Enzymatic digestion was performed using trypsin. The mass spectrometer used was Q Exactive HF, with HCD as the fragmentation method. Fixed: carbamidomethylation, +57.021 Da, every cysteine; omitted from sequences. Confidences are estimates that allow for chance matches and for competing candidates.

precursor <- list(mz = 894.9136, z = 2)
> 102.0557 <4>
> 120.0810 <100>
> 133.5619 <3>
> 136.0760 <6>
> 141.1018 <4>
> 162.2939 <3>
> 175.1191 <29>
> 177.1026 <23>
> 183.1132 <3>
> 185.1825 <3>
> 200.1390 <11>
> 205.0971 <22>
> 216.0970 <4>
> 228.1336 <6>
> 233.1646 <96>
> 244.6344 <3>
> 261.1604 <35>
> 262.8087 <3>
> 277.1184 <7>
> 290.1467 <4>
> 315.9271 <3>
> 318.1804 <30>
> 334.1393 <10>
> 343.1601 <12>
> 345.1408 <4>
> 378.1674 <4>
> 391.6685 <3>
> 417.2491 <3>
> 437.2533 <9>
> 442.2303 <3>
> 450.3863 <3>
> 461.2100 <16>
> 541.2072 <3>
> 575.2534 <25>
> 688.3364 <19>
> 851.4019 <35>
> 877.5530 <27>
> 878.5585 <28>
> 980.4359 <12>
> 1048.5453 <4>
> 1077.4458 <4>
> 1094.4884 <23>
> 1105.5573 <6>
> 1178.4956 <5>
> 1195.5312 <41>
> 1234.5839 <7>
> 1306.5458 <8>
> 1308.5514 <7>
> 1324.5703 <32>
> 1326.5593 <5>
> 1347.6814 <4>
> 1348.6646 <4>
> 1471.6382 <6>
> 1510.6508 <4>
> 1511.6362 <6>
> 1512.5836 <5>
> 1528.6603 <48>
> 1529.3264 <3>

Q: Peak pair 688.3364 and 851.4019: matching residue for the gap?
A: It works out to 163.0655, which fits tyrosine (Y) (residue mass 163.0633).

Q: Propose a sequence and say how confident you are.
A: FIGFETNEYLNGNDR (confident)

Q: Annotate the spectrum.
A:
y1	175.12
y2	290.15
y4	461.21
y5	575.25
y6	688.34
y7	851.40
y8	980.44
y9	1094.49
y10	1195.53
y11	1324.57
y12	1471.64
y13	1528.66
b2	261.16
b3	318.18
y9-NH3	1077.45
y10-NH3	1178.50
y11-H2O	1306.55
y13-H2O	1510.65
y13-NH3	1511.64
a2	233.16
GF-CO internal	177.10
LN-CO internal	200.14
GF internal	205.10
TN internal	216.10
LN internal	228.13
FE internal	277.12
GFE internal	334.14
ETN internal	345.14
FET internal	378.17
immonium E	102.06
immonium F	120.08
immonium Y	136.08

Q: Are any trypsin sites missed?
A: No site was missed.